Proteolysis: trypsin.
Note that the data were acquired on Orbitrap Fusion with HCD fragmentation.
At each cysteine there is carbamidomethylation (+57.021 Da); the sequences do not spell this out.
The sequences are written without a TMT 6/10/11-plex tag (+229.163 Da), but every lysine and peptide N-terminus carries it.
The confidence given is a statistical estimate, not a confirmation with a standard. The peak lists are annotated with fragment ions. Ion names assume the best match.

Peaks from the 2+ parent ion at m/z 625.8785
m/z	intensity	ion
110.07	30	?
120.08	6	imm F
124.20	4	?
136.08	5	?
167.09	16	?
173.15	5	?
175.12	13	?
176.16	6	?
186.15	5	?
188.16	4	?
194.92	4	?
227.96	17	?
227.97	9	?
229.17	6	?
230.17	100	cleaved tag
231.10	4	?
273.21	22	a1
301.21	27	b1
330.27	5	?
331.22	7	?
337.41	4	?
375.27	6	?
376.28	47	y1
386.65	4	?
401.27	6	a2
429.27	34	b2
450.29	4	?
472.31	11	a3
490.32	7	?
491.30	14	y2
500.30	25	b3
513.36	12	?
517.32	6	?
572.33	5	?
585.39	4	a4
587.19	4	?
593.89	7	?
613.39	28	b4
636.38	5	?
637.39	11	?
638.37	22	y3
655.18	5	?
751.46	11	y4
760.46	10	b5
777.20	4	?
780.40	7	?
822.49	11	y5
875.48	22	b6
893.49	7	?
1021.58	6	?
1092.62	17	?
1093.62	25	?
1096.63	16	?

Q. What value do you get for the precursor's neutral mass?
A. With 1.00728 as the proton mass, (m/z − 1.00728) × 2 = 1249.742 Da.

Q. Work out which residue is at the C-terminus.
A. Lysine [K].

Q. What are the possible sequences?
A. AQALFDK
Probability correct: 99%

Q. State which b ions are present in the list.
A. b1, b2, b3, b4, b5 and b6.